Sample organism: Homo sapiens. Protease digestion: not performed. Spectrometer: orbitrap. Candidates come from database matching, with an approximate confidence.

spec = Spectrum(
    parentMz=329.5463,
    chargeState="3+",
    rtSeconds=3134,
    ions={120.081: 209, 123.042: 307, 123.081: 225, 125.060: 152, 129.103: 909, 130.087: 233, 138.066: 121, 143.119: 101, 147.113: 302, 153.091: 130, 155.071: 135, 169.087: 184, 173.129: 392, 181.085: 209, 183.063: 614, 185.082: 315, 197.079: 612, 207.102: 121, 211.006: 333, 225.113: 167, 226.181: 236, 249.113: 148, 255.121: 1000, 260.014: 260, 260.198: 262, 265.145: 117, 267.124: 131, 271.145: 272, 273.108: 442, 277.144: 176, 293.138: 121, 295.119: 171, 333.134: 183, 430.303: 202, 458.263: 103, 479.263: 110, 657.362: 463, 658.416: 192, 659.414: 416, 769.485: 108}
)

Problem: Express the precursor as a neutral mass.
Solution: The value is 985.617 Da, the product of (m/z − 1.00728) and 3.

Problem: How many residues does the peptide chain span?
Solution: A total of 9 residues.

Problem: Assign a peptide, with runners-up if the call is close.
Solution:
1. TVKEVGLLK	0.99

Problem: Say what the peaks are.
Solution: y1-H2O+ (129.103); a2+ (173.129); y1+ (147.113); y2+ (260.198); y1-NH3+ (130.087); y4+ (430.303); y6+ (658.416); y7-NH3+ (769.485); b4+ (458.263)

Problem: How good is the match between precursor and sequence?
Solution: The calculated m/z equals 329.5463; accordingly, the error equals -0.1 ppm.

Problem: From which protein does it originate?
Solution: Microtubule-associated protein 4 (MAP4, P27816), residues 496 to 504.

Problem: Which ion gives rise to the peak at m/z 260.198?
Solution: Peak m/z 260.198 -> y2+: the last 2 residues (LK), charge 1+.

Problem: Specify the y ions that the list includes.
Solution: y1, y2, y4 and y6.